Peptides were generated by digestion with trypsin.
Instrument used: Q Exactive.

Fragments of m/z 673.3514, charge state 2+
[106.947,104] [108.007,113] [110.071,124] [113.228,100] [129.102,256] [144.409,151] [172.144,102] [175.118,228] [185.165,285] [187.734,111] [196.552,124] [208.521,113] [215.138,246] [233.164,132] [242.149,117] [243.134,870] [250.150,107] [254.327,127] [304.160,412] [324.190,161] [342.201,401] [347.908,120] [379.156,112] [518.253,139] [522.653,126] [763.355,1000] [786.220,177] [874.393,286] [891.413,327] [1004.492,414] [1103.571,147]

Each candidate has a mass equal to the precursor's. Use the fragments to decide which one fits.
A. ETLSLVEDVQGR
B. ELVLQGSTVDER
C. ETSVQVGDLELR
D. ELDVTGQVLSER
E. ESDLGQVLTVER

Answer: B
Ion types: b and y; matched: 1 for A, 9 for B, 1 for C, 4 for D and 2 for E.

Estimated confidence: 99%
Peak assignments: 175.118: y1 | 215.138: a2 | 242.149: LQ internal | 243.134: b2 | 304.160: y2 | 324.190: b3-18 | 342.201: b3 | 518.253: y4 | 763.355: y7 | 874.393: y8-17 | 891.413: y8 | 1004.492: y9 | 1103.571: y10